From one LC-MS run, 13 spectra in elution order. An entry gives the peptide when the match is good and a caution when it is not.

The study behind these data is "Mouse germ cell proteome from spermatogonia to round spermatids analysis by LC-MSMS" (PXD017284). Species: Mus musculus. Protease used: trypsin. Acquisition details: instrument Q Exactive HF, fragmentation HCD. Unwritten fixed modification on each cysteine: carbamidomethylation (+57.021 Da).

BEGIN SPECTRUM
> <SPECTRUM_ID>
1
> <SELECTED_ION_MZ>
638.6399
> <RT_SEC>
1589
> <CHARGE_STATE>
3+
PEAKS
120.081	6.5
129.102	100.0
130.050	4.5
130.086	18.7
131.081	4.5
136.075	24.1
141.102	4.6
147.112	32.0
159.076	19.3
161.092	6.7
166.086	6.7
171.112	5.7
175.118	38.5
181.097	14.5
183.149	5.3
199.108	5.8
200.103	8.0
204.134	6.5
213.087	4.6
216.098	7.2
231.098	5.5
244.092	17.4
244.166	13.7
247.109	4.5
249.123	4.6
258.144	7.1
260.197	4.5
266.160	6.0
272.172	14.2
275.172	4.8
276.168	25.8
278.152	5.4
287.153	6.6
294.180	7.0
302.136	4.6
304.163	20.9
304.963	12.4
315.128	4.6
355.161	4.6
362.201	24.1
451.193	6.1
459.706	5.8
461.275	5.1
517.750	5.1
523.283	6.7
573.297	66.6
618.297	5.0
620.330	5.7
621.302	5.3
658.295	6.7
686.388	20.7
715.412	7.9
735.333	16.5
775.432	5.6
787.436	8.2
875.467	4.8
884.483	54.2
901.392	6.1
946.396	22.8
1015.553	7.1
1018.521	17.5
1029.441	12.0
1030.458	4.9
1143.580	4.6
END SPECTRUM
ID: HKGYGDQDQPTLPAETR selected as M+1
Certainty: 98%
Formula: C81H125N25O29; Monoisotopic mass: 1911.9075 Da; Share of listed intensity explained: 35%; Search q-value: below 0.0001; Protein: Predicted gene 9 (Gm9, Q3UKW5); Residues: 76-92
Ion assignments: 136.08 [immonium Y]; 175.12 [y1]; 266.16 [b2]; 276.17 [y2]; 278.15 [y5-H2O 2+]; 287.15 [y5 2+]; 302.14 [internal AET]; 451.19 [b8 2+]; 573.30 [y5]; 658.30 [b6]; 686.39 [y6]; 787.44 [y7]; 884.48 [y8]; 901.39 [b8]; 1029.44 [b9]

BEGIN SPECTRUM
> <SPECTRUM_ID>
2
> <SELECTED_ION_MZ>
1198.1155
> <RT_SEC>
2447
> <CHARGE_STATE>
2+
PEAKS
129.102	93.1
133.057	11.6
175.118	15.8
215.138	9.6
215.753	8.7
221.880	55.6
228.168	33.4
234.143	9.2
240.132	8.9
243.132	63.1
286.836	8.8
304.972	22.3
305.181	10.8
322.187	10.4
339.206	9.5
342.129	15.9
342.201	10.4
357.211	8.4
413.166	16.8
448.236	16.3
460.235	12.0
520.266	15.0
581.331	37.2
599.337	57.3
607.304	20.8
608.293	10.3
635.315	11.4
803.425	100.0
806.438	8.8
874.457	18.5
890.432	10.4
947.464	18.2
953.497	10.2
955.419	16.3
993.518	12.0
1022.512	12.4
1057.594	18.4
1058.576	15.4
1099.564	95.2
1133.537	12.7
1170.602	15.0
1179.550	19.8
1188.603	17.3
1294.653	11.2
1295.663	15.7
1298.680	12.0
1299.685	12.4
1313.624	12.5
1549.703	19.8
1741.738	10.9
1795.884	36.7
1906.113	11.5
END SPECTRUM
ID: ELVKEPLGNDGAAPGAAPVSGSAASK selected as M+2
Certainty: 90%
Formula: C102H169N29O37; Monoisotopic mass: 2392.2234 Da; Share of listed intensity explained: 59%; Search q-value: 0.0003; Protein: Vacuolar protein sorting-associated protein 11 homolog (Vps11, Q91W86); Residues: 16-41
Ion assignments: 129.10 [y1-H2O]; 215.14 [a2]; 228.17 [internal VK]; 234.14 [y2]; 240.13 [internal AAP]; 243.13 [b2]; 305.18 [y3]; 342.20 [b3]; 357.21 [internal VKE]; 520.27 [y6]; 581.33 [b5-H2O]; 599.34 [b5]; 607.30 [y7]; 803.43 [y9]; 874.46 [y10]; 1099.56 [y13]; 1170.60 [y14]; 1188.60 [precursor-NH3 2+]; 1294.65 [b13]; 1295.66 [b13 isotope]; 1298.68 [y16]; 1299.69 [y16 isotope]

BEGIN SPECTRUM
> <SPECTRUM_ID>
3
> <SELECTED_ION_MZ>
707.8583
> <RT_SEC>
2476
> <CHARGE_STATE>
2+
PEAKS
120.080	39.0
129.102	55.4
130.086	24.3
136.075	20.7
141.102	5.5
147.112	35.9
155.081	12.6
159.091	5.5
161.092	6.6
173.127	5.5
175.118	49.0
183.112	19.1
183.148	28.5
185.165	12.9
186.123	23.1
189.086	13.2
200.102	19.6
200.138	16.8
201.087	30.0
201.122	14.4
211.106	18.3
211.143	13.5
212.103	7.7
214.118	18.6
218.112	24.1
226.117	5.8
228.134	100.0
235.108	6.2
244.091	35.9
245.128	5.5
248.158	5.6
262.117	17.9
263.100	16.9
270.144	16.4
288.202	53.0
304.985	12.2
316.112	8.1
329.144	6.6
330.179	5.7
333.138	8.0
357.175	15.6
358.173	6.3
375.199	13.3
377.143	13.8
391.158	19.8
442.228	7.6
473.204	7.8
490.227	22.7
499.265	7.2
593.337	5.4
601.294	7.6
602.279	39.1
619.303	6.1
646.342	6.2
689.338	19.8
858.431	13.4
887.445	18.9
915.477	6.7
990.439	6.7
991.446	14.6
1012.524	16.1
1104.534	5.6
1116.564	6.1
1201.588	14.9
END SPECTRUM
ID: TSVNPSLLPQDDK selected as M+1
Certainty: 65%
Close rivals: TSVN[Deamidated]PSLLPQDDK 10%
Deamidation and a 13C precursor both add about 1 Da.
Ion assignments, assuming the first: 129.10 [y1-H2O]; 130.09 [y1-NH3]; 147.11 [y1]; 161.09 [a2]; 189.09 [b2]; 270.14 [b3-H2O]; 602.28 [y5]; 915.48 [y8]; 1012.52 [y9]

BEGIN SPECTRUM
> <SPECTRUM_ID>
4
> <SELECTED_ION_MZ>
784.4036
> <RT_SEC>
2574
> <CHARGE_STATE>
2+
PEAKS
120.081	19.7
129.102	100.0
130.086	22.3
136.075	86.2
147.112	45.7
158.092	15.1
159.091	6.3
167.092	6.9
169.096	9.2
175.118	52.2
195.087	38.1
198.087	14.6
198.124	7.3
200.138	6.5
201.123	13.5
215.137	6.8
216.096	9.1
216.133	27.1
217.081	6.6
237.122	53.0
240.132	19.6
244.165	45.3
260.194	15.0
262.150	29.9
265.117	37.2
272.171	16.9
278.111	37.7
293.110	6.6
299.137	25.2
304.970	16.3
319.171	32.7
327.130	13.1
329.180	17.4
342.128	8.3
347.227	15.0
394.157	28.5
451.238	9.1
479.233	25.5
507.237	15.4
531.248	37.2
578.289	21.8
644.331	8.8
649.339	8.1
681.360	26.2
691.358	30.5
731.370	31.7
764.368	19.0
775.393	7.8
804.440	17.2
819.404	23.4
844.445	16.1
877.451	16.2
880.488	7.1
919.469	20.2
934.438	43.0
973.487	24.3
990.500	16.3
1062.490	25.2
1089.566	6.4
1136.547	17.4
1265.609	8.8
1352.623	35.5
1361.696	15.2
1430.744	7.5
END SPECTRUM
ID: HGGGGIVAN[Deamidated]LSEQSLK
Certainty: 99%
Formula: C66H110N20O24; Monoisotopic mass: 1566.8002 Da; Share of listed intensity explained: 32%; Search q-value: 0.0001; Protein: Protein phosphatase 1 regulatory subunit 7 (Ppp1r7, Q3UM45); Residues: 35-50
Ion assignments: 129.10 [y1-H2O]; 130.09 [y1-NH3]; 147.11 [y1]; 167.09 [a2]; 195.09 [b2]; 260.19 [y2]; 329.18 [internal QSL]; 347.23 [y3]; 451.24 [y8-H2O 2+]; 479.23 [b6]; 649.34 [b8]; 691.36 [y6]; 764.37 [b9]; 775.39 [precursor-H2O 2+]; 804.44 [y7]; 877.45 [b10]; 919.47 [y8]; 973.49 [y9-NH3]; 990.50 [y9]; 1089.57 [y10]; 1430.74 [y15]

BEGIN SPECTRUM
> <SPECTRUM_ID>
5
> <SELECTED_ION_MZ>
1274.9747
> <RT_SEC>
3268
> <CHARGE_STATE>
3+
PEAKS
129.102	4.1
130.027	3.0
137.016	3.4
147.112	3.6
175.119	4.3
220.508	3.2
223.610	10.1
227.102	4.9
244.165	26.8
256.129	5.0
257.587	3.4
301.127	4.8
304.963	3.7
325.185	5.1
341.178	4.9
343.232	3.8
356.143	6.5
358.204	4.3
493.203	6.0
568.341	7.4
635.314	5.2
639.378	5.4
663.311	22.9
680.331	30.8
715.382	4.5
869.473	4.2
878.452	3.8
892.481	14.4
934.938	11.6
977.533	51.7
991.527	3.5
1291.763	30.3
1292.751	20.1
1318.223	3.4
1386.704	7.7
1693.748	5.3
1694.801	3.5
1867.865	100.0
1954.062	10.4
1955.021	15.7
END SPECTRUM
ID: KTLKIQDVGLMPMGGMVPGPVSAAAPASEAAEEEDVPK selected as M+2
Certainty: 25%
Ion assignments: 129.10 [y1-H2O]; 147.11 [y1]; 244.17 [y2]; 256.13 [internal PAS]; 341.18 [internal GPVS]; 343.23 [b3]; 977.53 [b19 2+]; 1867.87 [y19]; 1954.06 [b19]

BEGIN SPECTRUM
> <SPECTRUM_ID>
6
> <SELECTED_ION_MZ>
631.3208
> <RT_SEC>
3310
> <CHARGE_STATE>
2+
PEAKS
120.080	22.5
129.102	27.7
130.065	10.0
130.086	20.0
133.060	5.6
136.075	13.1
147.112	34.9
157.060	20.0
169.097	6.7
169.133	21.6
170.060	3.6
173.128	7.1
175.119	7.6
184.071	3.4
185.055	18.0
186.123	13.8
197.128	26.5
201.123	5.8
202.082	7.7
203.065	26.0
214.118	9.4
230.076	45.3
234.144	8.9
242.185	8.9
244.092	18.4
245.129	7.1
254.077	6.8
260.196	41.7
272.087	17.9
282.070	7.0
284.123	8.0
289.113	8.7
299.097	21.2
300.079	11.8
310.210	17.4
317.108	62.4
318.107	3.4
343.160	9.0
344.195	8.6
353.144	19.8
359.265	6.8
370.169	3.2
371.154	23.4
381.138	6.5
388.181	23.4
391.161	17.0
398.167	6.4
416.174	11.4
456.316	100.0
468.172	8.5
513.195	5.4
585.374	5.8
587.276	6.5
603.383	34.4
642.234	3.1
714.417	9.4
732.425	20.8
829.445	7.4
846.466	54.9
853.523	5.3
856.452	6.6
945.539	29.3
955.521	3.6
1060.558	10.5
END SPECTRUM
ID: SNN[Deamidated]VNEFPVLK
Certainty: 95%
Formula: C56H88N14O19; Monoisotopic mass: 1260.6350 Da; Share of listed intensity explained: 77%; Protein: Exportin-2 (Cse1l, Q9ERK4); Residues: 471-481
Ion assignments: 120.08 [immonium F]; 129.10 [y1-H2O]; 130.09 [y1-NH3]; 147.11 [y1]; 169.13 [internal PV-CO]; 184.07 [b2-H2O]; 185.06 [b2-NH3]; 186.12 [internal VN-CO]; 197.13 [internal PV]; 202.08 [b2]; 214.12 [internal VN]; 230.08 [internal NN[Deamidated]]; 242.19 [y2-H2O]; 244.09 [internal NE]; 245.13 [internal FP]; 260.20 [y2]; 289.11 [a3]; 299.10 [b3-H2O]; 300.08 [b3-NH3]; 310.21 [internal PVL]; 317.11 [b3]; 343.16 [internal VNE]; 344.20 [internal FPV]; 359.27 [y3]; 388.18 [a4]; 391.16 [internal NEF]; 398.17 [b4-H2O]; 416.17 [b4]; 456.32 [y4]; 513.20 [b5-NH3]; 603.38 [y5]; 642.23 [b6-NH3]; 714.42 [y6-H2O]; 732.43 [y6]; 829.45 [y7-NH3]; 846.47 [y7]; 945.54 [y8]; 1060.56 [y9]

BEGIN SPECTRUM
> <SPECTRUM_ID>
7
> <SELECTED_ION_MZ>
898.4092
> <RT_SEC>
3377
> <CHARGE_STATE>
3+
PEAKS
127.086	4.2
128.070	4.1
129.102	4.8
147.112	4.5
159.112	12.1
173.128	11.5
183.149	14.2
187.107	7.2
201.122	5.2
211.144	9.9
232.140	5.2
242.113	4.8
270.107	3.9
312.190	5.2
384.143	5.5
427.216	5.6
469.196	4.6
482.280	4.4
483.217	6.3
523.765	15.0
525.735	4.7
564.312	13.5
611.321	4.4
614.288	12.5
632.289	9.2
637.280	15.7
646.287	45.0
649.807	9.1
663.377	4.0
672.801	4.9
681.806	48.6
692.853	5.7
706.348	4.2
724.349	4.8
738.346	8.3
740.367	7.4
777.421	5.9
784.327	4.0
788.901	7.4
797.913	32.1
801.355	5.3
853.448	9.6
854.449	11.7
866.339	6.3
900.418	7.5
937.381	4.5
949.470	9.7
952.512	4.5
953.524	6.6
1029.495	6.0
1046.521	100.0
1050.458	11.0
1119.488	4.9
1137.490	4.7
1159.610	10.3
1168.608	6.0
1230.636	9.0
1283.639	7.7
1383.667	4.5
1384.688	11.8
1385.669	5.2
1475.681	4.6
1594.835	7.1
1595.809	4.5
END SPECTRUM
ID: LSPGPSMDAGHSGSAEDRQPLPNTDR selected as M+1
Certainty: 35%
Close rivals: LSPGPSMDAGHSGSAEDRQPLPN[Deamidated]TDR 10%
Deamidation and a 13C precursor both add about 1 Da.
Ion assignments, assuming the first: 173.13 [a2]; 201.12 [b2]; 525.74 [b11 2+]; 706.35 [y12 2+]; 1050.46 [b11]; 1119.49 [b12-H2O]; 1137.49 [b12]

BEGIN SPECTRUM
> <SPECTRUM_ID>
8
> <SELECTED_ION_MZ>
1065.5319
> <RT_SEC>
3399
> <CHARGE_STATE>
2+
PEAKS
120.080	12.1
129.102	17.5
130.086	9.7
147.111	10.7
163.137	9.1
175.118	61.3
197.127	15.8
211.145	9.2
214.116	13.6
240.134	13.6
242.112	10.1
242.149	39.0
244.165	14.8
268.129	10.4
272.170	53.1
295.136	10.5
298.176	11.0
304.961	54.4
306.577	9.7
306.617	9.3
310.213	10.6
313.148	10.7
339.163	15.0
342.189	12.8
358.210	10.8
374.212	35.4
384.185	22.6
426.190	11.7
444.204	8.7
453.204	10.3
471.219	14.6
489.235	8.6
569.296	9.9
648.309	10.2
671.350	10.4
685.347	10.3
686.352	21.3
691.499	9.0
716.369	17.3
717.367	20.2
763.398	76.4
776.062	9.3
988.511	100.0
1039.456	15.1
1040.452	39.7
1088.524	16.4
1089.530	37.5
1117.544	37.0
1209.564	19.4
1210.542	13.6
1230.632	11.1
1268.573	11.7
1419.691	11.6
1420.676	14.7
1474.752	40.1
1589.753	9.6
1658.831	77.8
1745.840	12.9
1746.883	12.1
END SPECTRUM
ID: SGPAASPSPFLEPQPPPAEPR selected as M+1
Certainty: 99%
Formula: C96H145N25O30; Monoisotopic mass: 2128.0589 Da; Share of listed intensity explained: 49%; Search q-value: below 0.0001; Protein: Centromere protein T (Cenpt, Q3TJM4); Residues: 308-328
Ion assignments: 120.08 [immonium F]; 175.12 [y1]; 214.12 [a3]; 240.13 [internal PAA]; 242.11 [b3]; 272.17 [y2]; 295.14 [b4-H2O]; 313.15 [b4]; 358.21 [internal PFL]; 384.19 [b5]; 453.20 [b6-H2O]; 471.22 [b6]; 569.30 [y5]; 763.40 [y7]; 988.51 [y9]; 1117.54 [y10]; 1230.63 [y11]; 1474.75 [y13]; 1658.83 [y15]; 1745.84 [y16]

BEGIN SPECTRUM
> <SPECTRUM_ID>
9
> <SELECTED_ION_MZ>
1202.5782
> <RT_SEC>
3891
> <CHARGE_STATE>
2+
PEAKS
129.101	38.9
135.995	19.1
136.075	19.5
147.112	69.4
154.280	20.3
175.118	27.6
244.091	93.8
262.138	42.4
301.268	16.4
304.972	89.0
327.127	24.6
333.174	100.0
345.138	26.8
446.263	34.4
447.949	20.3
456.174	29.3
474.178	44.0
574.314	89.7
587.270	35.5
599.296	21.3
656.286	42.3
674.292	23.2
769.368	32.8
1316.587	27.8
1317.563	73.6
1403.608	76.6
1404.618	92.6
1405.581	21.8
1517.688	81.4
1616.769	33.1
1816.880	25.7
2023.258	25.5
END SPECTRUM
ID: NETELSLVLSHCTGATDGAIADK selected as M+2
Certainty: 99%
Formula: C99H164N28O39S; Monoisotopic mass: 2401.1431 Da; Share of listed intensity explained: 63%; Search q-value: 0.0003; Protein: Vacuolar protein sorting-associated protein 16 homolog (Vps16, Q920Q4); Residues: 806-828
Ion assignments: 129.10 [y1-H2O]; 147.11 [y1]; 244.09 [b2]; 262.14 [y2]; 327.13 [b3-H2O]; 333.17 [y3]; 345.14 [b3]; 446.26 [y4]; 456.17 [b4-H2O]; 474.18 [b4]; 574.31 [y6]; 656.29 [b6-H2O]; 674.29 [b6]; 769.37 [b7-H2O]; 1316.59 [y13]; 1403.61 [y14]; 1404.62 [y14 isotope]

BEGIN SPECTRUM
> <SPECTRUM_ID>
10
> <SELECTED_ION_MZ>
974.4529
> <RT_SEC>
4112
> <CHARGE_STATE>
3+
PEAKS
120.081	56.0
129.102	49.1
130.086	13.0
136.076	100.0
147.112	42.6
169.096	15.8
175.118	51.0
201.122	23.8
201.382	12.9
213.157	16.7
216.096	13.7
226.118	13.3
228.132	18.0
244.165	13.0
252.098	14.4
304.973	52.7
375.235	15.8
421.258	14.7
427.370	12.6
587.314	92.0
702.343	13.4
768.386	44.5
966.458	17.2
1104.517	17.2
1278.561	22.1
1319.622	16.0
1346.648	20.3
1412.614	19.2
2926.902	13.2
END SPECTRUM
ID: RLEEYGAFYVGASQASSDSSLDPDLSR selected as M+1
Certainty: 90%
Formula: C125H190N34O47; Monoisotopic mass: 2919.3523 Da; Share of listed intensity explained: 51%; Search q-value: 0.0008; Protein: 2-(3-amino-3-carboxypropyl)histidine synthase subunit 2 (Dph2, Q9CR25); Residues: 210-236
Ion assignments: 120.08 [immonium F]; 136.08 [immonium Y]; 175.12 [y1]; 201.12 [internal SL]; 216.10 [internal SQ]; 228.13 [internal VGA]; 375.24 [y3]; 587.31 [y5]; 702.34 [y6]; 966.46 [b8]; 1104.52 [y10]

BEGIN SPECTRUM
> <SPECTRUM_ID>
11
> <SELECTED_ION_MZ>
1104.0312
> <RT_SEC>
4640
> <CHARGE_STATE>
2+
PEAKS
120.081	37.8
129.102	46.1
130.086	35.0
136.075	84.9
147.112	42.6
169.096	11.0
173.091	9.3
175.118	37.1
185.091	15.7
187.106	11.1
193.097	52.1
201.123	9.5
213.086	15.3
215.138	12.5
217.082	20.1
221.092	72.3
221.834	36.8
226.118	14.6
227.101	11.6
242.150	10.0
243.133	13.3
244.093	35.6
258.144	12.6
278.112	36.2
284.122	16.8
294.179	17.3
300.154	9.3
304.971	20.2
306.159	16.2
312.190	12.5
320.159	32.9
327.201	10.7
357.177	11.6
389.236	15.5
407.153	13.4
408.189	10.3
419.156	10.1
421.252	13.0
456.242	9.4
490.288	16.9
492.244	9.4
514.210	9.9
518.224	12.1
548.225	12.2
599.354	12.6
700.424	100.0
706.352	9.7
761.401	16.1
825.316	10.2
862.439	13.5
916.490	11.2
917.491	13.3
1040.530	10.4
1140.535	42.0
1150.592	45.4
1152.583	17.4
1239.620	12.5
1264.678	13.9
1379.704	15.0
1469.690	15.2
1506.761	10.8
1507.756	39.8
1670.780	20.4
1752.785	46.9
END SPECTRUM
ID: GYVSEYGADISFSEPLTLEK selected as M+2
Certainty: 90%
Formula: C100H149N21O35; Monoisotopic mass: 2204.0525 Da; Share of listed intensity explained: 60%; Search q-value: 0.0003; Protein: Spermatogenesis- and oogenesis-specific basic helix-loop-helix-containing protein 2 (Sohlh2, Q9D489); Residues: 109-128
Ion assignments: 120.08 [immonium F]; 129.10 [y1-H2O]; 130.09 [y1-NH3]; 136.08 [immonium Y]; 147.11 [y1]; 169.10 [internal VS-H2O]; 187.11 [internal VS]; 193.10 [a2]; 201.12 [internal IS]; 215.14 [internal LT]; 217.08 [internal SE]; 221.09 [b2]; 227.10 [internal EP]; 243.13 [internal LE]; 244.09 [internal GAD]; 258.14 [y2-H2O]; 294.18 [internal PLT-H2O]; 300.15 [internal ADI]; 312.19 [internal PLT]; 320.16 [b3]; 357.18 [internal GADI]; 389.24 [y3]; 407.15 [internal YGAD]; 490.29 [y4]; 518.22 [b5-H2O]; 700.42 [y6]; 916.49 [y8]; 917.49 [y8 isotope]; 1150.59 [y10]; 1506.76 [y14]; 1507.76 [y14 isotope]

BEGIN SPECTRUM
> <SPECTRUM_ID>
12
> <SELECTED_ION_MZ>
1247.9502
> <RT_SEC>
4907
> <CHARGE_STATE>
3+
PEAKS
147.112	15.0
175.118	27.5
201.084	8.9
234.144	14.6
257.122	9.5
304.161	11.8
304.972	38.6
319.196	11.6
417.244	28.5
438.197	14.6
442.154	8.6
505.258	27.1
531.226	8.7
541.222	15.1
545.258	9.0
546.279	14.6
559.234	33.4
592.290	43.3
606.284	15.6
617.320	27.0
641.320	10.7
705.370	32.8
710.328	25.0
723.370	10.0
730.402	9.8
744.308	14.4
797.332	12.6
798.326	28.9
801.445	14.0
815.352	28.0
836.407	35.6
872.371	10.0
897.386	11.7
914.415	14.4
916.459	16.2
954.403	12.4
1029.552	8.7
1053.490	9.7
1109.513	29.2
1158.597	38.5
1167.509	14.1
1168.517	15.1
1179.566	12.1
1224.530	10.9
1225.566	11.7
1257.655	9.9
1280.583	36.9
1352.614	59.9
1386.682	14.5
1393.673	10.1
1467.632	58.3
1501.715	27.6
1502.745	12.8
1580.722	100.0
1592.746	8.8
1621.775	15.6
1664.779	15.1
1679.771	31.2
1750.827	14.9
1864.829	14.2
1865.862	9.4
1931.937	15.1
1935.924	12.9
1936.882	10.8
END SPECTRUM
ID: QPQTSVVQNQQQVSQQGPIYDEVELDALAEIER selected as M+2
Certainty: 85%
Formula: C159H255N45O59; Monoisotopic mass: 3738.8337 Da; Share of listed intensity explained: 25%; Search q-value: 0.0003; Protein: Nipped-B-like protein (Nipbl, Q6KCD5); Residues: 447-479
Ion assignments: 175.12 [y1]; 304.16 [y2]; 417.24 [y3]; 438.20 [b4-NH3]; 546.28 [y4]; 617.32 [y5]; 641.32 [b6]; 723.37 [b7-NH3]; 730.40 [y6]; 801.45 [y7]; 916.46 [y8]; 1029.55 [y9]; 1158.60 [y10]; 1257.66 [y11]; 1386.68 [y12]; 1501.72 [y13]; 1664.78 [y14]; 1865.86 [b17]; 1931.94 [y17]

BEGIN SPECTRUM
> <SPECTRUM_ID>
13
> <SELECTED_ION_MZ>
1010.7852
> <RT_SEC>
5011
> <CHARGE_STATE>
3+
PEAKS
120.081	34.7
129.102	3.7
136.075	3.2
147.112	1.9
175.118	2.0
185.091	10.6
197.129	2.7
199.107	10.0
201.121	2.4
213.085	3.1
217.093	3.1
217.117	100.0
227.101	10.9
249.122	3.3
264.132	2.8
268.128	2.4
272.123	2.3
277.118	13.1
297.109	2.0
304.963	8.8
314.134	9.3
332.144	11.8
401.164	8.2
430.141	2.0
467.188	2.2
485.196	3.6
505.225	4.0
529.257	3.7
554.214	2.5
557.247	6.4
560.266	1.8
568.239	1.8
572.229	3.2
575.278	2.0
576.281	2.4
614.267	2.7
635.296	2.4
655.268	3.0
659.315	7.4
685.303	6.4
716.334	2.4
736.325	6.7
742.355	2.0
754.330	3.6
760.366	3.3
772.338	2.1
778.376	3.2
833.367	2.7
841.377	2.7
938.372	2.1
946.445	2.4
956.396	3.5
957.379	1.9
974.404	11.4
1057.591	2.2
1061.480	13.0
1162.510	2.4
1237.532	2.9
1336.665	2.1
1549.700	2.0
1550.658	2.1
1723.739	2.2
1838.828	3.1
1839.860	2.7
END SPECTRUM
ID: GSGGPESTVSDPPSFFTTPTSDGVFELDPT selected as M+2
Certainty: 60%
Ion assignments: 120.08 [immonium F]; 185.09 [internal PS]; 199.11 [y2-H2O]; 201.12 [internal TV]; 213.09 [internal DP]; 217.12 [y2]; 227.10 [internal PE]; 249.12 [internal FT]; 272.12 [internal DGV]; 277.12 [internal FE]; 314.13 [y3-H2O]; 332.14 [y3]; 401.16 [internal PTSD]; 467.19 [b6-H2O]; 485.20 [b6]; 505.23 [internal FELD]; 554.21 [b7-H2O]; 572.23 [b7]; 576.28 [internal PPSFF]; 655.27 [b8-H2O]; 754.33 [b9-H2O]; 772.34 [b9]; 956.40 [b11-H2O]; 974.40 [b11]; 1061.48 [y10-H2O]; 1162.51 [y11-H2O]; 1237.53 [b14-H2O]